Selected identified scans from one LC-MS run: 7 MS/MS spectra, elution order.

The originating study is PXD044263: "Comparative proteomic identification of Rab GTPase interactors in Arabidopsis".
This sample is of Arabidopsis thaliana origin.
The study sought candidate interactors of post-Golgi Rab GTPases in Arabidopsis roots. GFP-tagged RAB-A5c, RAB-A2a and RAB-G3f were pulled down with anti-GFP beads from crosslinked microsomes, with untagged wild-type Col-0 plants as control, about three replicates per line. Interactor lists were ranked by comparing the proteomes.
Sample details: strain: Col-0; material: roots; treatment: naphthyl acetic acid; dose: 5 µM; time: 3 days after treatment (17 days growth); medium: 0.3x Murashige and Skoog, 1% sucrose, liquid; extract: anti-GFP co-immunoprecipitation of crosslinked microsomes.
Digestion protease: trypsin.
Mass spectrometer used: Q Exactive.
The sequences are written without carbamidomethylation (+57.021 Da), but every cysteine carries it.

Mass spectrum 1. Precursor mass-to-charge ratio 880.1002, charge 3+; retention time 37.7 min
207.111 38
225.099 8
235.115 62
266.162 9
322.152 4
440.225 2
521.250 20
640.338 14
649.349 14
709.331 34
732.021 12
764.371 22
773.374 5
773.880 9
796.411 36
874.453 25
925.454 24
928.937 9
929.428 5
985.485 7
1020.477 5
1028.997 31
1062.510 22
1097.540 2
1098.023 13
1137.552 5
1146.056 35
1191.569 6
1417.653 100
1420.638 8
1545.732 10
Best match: AYIPHSLSSHKPEEHEFKGAMSR (99%)
Fragment ions:
* 521.250 = y5
* 649.349 = y6
* 796.411 = y7
* 925.454 = y8
* 1062.510 = y9
* 1191.569 = y10
* 1417.653 = y12
* 709.331 = y12^2
* 1545.732 = y13
* 773.374 = y13^2
* 928.937 = y16^2
* 985.485 = y17^2
* 1028.997 = y18^2
* 1097.540 = y19^2
* 1146.056 = y20^2
* 764.371 = y13-H2O^2
* 1020.477 = y18-NH3^2
* 1137.552 = y20-NH3^2
* 207.111 = a2
* 225.099 = internal HS
* 266.162 = internal HK
* 322.152 = internal PHS
* 440.225 = internal SSHK
* 773.880 = y13^2 iso1

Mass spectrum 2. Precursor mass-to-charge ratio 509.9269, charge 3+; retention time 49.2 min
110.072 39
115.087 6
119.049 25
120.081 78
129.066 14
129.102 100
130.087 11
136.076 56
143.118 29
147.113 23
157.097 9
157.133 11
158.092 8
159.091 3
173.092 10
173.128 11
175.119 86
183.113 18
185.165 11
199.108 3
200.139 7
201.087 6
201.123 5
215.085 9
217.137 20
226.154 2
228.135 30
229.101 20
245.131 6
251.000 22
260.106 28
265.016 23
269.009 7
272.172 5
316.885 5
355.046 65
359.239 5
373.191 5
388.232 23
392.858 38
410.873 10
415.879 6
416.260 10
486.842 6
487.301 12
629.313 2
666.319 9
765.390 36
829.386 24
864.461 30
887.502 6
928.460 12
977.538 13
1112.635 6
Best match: GAVGAMLVYDM(ox)TKR (90%)
Fragment ions:
* 175.119 = y1
* 666.319 = y5
* 829.386 = y6
* 928.460 = y7
* 129.066 = b2
* 228.135 = b3
* 158.092 = y1-NH3
* 487.301 = y4-CH4SO
* 765.390 = y6-CH4SO
* 864.461 = y7-CH4SO
* 977.538 = y8-CH4SO
* 200.139 = a3
* 260.106 = internal GAM
* 373.191 = internal GAML
* 136.076 = imm Y

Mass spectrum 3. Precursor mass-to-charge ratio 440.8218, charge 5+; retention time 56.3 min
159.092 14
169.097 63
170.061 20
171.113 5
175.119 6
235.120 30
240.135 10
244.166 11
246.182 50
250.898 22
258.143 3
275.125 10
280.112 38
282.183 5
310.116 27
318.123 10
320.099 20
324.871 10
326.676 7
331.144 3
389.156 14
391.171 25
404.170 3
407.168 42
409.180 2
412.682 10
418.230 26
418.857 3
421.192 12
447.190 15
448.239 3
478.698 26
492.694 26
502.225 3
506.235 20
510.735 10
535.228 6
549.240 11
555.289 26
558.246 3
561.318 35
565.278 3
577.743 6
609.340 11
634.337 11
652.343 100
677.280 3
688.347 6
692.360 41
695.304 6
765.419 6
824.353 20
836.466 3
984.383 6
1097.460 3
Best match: GLCFLHHECLPAIPHGDVK (99%)
Fragment ions:
* 246.182 = y2
* 418.230 = y4
* 555.289 = y5
* 652.343 = y6
* 326.676 = y6^2
* 765.419 = y7
* 836.466 = y8
* 171.113 = b2
* 331.144 = b3
* 577.743 = b9^2
* 634.337 = y6-H2O
* 282.183 = internal LPA
* 310.116 = internal HGD
* 404.170 = internal HHE
* 407.168 = internal PHGD
* 421.192 = internal LCF
* 506.235 = internal PHGDV
* 558.246 = internal CFLH

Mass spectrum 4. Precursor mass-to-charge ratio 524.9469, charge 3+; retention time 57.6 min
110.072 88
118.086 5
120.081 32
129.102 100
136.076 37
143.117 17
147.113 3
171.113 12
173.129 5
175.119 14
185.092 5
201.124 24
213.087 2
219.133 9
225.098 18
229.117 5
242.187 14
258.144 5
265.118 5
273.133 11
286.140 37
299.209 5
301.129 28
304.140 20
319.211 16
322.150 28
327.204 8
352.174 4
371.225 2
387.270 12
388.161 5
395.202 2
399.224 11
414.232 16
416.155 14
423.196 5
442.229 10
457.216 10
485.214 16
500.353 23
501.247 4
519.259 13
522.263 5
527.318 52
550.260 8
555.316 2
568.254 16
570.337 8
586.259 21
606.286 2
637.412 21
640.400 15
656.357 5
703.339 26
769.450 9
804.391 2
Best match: LKGLDIETPSHYTV (99%)
Fragment ions:
* 118.086 = y1
* 219.133 = y2
* 519.259 = y4
* 606.286 = y5
* 703.339 = y6
* 352.174 = y6^2
* 804.391 = y7
* 242.187 = b2
* 299.209 = b3
* 527.318 = b5
* 640.400 = b6
* 769.450 = b7
* 201.124 = y2-H2O
* 501.247 = y4-H2O
* 286.140 = internal GLD
* 304.140 = internal PSH-H2O
* 322.150 = internal PSH
* 388.161 = internal SHY
* 399.224 = internal GLDI
* 414.232 = internal KGLD
* 423.196 = internal TPSH
* 485.214 = internal PSHY
* 586.259 = internal PSHYT
* 110.072 = imm H
* 136.076 = imm Y

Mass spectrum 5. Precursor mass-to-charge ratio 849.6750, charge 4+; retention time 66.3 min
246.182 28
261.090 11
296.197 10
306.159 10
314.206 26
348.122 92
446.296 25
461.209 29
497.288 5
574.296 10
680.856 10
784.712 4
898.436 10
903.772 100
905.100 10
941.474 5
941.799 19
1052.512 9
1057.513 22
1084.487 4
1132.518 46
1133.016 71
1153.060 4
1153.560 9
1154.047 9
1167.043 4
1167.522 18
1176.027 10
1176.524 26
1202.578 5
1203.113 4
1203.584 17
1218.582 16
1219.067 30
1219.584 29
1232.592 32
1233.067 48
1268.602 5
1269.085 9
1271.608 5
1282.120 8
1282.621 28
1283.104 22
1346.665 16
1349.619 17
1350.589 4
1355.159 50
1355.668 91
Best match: LLSMEIPAHVSDNLRDEDIERESNADSLVK (90%)
Fragment ions:
* 246.182 = y2
* 446.296 = y4
* 680.856 = y12^2
* 1153.060 = y20^2
* 1202.578 = y21^2
* 1355.159 = y24^2
* 903.772 = y24^3
* 941.474 = y25^3
* 314.206 = b3
* 574.296 = b5
* 1282.120 = b22^2
* 1346.665 = y24-NH3^2
* 296.197 = b3-H2O
* 348.122 = internal SME
* 461.209 = internal LSME
* 1153.560 = y20^2 iso1
* 1355.668 = y24^2 iso1

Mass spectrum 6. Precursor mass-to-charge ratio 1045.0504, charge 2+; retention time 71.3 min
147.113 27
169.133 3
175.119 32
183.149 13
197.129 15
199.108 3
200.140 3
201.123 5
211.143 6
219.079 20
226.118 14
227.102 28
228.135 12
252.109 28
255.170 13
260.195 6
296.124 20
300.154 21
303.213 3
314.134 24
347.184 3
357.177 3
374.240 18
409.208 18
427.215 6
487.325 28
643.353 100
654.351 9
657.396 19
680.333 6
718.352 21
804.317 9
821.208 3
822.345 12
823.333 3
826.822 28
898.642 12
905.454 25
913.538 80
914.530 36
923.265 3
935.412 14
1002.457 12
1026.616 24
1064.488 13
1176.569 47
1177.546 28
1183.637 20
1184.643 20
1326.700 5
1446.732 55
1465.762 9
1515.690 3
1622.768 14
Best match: SMSSEGKDLQLPESILNIK (99%)
Fragment ions:
* 147.113 = y1
* 260.195 = y2
* 374.240 = y3
* 487.325 = y4
* 913.538 = y8
* 1026.616 = y9
* 219.079 = b2
* 822.345 = b8
* 935.412 = b9
* 1176.569 = b11
* 804.317 = b8-H2O
* 296.124 = internal PES-H2O
* 314.134 = internal PES
* 357.177 = internal DLQ
* 654.351 = internal PESILN

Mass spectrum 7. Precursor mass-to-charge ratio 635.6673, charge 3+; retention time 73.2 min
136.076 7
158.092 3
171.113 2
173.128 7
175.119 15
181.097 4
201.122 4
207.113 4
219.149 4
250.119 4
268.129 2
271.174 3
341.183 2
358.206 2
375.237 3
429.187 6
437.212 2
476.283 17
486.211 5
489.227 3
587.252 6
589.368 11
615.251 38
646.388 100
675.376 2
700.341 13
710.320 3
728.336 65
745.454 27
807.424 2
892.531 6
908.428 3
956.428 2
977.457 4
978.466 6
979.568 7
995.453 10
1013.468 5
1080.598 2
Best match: SGFHGEIPTSFVGLTSLR (99%)
Fragment ions:
* 175.119 = y1
* 375.237 = y3
* 476.283 = y4
* 589.368 = y5
* 646.388 = y6
* 745.454 = y7
* 892.531 = y8
* 979.568 = y9
* 1080.598 = y10
* 807.424 = y15^2
* 429.187 = b4
* 486.211 = b5
* 615.251 = b6
* 728.336 = b7
* 1013.468 = b10
* 158.092 = y1-NH3
* 271.174 = y2-NH3
* 358.206 = y3-NH3
* 710.320 = b7-H2O
* 908.428 = b9-H2O
* 995.453 = b10-H2O
* 587.252 = a6
* 700.341 = a7
* 171.113 = internal GL
* 173.128 = internal SL-CO
* 201.122 = internal SL
* 437.212 = internal HGEI